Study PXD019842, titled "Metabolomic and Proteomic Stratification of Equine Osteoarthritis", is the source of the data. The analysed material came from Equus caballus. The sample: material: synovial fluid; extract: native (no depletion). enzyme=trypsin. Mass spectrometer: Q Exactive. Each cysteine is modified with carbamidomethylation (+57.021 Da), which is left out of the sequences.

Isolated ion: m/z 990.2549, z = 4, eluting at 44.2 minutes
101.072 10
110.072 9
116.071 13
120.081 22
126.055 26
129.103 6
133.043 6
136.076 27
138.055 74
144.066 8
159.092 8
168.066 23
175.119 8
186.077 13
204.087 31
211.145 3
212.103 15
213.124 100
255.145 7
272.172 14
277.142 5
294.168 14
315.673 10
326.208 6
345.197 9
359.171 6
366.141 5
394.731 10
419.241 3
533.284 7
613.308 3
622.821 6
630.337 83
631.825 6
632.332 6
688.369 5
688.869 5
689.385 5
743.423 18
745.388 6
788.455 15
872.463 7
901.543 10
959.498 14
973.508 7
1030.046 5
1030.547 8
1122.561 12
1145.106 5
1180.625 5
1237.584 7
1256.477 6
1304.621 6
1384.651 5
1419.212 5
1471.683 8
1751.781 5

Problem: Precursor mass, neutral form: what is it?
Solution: Applying (m/z − 1.00728) × 4 yields 3956.990 Da.

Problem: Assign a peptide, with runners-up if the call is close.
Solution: HRPQVAVICGSGLGGLTNQLTQAQSFDYSEIPNFPR
Assignment confidence: confident

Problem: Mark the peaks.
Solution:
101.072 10 imm. Q
110.072 9 imm. H
116.071 13 none
120.081 22 imm. F
126.055 26 none
129.103 6 none
133.043 6 imm. C(cam)
136.076 27 imm. Y
138.055 74 none
144.066 8 none
159.092 8 none
168.066 23 none
175.119 8 y1+
186.077 13 none
204.087 31 none
211.145 3 int IP
212.103 15 int PN
213.124 100 none
255.145 7 y2-NH3+
272.172 14 y2+
277.142 5 b2-NH3+
294.168 14 b2+
315.673 10 y5++
326.208 6 none
345.197 9 b6++
359.171 6 int PNF
366.141 5 none
394.731 10 b7++
419.241 3 y3+
533.284 7 y4+
613.308 3 y5-NH3+
622.821 6 b12-H2O++
630.337 83 y5+
631.825 6 b12++
632.332 6 b12++ M+1
688.369 5 b13++
688.869 5 b13++ M+1
689.385 5 b6+
743.423 18 y6+
745.388 6 b15++
788.455 15 b7+
872.463 7 y7+
901.543 10 b8+
959.498 14 y8+
973.508 7 b19++
1030.046 5 b20++
1030.547 8 b20++ M+1
1122.561 12 y9+
1145.106 5 none
1180.625 5 none
1237.584 7 y10+
1256.477 6 none
1304.621 6 none
1384.651 5 y11+
1419.212 5 none
1471.683 8 y12+
1751.781 5 none

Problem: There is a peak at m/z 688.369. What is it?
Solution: The signal at m/z 688.369 corresponds to b13++, namely the first 13 residues (HRPQVAVICGSGL), charge 2+.

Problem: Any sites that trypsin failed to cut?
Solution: There are none.

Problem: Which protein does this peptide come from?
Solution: Purine nucleoside phosphorylase (LOC100072612, A0A3Q2HRQ0), residues 78 to 113 (shared; other genes: 1).

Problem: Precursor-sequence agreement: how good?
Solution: Calculation gives m/z 990.2471, hence an error of +7.9 ppm.